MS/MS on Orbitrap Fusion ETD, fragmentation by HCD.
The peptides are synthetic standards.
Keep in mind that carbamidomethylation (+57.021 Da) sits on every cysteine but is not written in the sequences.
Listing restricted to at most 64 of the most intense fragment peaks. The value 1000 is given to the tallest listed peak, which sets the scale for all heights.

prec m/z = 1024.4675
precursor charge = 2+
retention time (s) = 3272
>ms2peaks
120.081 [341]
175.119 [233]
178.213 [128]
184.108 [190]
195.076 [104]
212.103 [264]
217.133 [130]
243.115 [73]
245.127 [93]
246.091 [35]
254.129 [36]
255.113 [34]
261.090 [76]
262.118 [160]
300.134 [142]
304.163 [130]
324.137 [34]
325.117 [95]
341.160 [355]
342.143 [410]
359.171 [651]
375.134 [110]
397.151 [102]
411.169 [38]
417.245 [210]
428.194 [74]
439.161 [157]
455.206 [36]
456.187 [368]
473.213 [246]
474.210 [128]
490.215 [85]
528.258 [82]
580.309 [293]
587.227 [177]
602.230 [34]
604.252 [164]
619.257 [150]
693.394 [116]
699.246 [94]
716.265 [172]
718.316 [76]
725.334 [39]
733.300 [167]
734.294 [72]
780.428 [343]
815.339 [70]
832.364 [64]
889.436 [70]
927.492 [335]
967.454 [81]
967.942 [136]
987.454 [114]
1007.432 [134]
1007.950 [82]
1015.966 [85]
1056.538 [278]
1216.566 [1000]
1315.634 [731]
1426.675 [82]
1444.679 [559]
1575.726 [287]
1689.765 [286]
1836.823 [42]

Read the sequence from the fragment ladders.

At charge 2+, a precursor m/z of 1024.4675 gives a neutral mass of 2046.920 Da.

Starting from water plus a proton (19.018), the y series reads from the C-terminus:
y1 175.119: +156.101 = R
y2 304.163: +129.044 = E
y3 417.245: +113.082 = L/I
y4 580.309: +163.064 = Y
y5 693.394: +113.085 = L/I
y6 780.428: +87.034 = S
y7 927.492: +147.064 = F
y8 1056.538: +129.046 = E
y9 1216.566: +160.028 = C(+57.02)
y10 1315.634: +99.068 = V
y11 1444.679: +129.045 = E
y12 1575.726: +131.047 = M
y13 1689.765: +114.039 = N
y14 1836.823: +147.058 = F
Difference between MH+ and the last y ion: 211.10 = possibly N + P (order not shown)

The b series is read from the N-terminus and starts from a proton (1.007):
b2 212.103: +211.096 = possibly N + P (order not shown)
b3 359.171: +147.068 = F
b4 473.213: +114.042 = N
b5 604.252: +131.039 = M
b6 733.300: +129.048 = E
b7 832.364: +99.064 = V

These singly charged ions give only part of the sequence: <211.096>FNMEVCEFSLYLER. L stands for leucine or isoleucine, which have the same mass.

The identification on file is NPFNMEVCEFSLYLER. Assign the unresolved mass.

NP weighs 211.096, for the gap of 211.096.
The whole peptide comes to 2046.918 Da, against 2046.920 measured.

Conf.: 0.99
Fragment annotation: 1216.566 y9, 1315.634 y10, 359.171 b3, 1444.679 y11, 342.143 b3-NH3, 456.187 b4-NH3, 341.160 b3-H2O, 780.428 y6, 120.081 imm F, 927.492 y7, 580.309 y4, 1575.726 y12, 1689.765 y13, 1056.538 y8, 212.103 b2, 473.213 b4, 175.119 y1, 417.245 y3, 184.108 a2, 587.227 b5-NH3, 716.265 b6-NH3, 733.300 b6, 604.252 b5, 262.118 int. FN, 619.257 int. PFNME, 967.942 y15++ isotope, 217.133 int. PF-CO, 304.163 y2, 474.210 b4 isotope, 693.394 y5, 375.134 int. NME, 195.076 b2-NH3, 245.127 int. PF, 490.215 int. PFNM, 1015.966 p-NH3++, 1426.675 y11-H2O, 967.454 y15++, 718.316 int. PFNMEV, 261.090 int. ME, 734.294 b6 isotope, 815.339 b7-NH3, 832.364 b7, 1836.823 y14, 455.206 b4-H2O, 246.091 int. NM